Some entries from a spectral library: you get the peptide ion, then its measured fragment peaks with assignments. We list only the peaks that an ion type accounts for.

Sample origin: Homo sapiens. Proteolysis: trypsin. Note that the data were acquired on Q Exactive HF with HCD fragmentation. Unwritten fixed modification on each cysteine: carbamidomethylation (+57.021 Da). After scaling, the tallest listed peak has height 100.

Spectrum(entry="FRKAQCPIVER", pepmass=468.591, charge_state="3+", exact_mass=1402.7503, MZ=np.array([101.071, 120.081, 133.044, 158.093, 175.119, 183.149, 200.101, 211.143, 243.151, 287.149, 304.164, 307.186, 316.189, 387.200, 387.692, 396.202, 403.230, 444.731, 462.914, 501.270, 503.306, 516.314, 596.340, 613.368, 631.366, 756.372, 763.408, 773.400, 791.389]), rel=np.array([9, 19, 11, 5, 27, 14, 4, 6, 5, 7, 7, 21, 5, 9, 10, 10, 50, 4, 4, 4, 4, 32, 6, 100, 13, 4, 7, 9, 9]), assignment=["Q immonium", "F immonium", "C(cam) immonium", "y1-NH3", "y1", "int PI-CO", "int AQ", "int PI", "b4-H2O(2+)", "b2-NH3", "y2", "y5(2+)", "b5(2+)", "y6(2+)", "b6-NH3(2+)", "b6(2+)", "y3", "b7(2+)", "precursor-NH3(3+)", "b8(2+)", "b4", "y4", "y5-NH3", "y5", "b5", "y6-NH3", "a6", "y6", "b6"])
Reliability: 0.99

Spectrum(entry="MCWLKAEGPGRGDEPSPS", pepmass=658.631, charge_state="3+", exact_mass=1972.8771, MZ=np.array([159.092, 185.092, 203.103, 264.083, 272.174, 290.135, 292.079, 300.171, 347.115, 460.202, 478.158, 563.248, 591.241, 729.836, 790.371, 794.360, 842.889, 877.394, 886.400]), rel=np.array([7, 5, 100, 3, 3, 3, 27, 2, 3, 2, 19, 3, 5, 8, 3, 13, 3, 14, 19]), assignment=["W immonium", "y2-H2O", "y2", "a2", "int WL-CO", "y3", "b2", "int WL", "int CW", "int CWL", "b3", "a4", "b4", "b13(2+)", "b6", "b14(2+)", "b15(2+)", "b16-H2O(2+)", "b16(2+)"])
Reliability: 0.99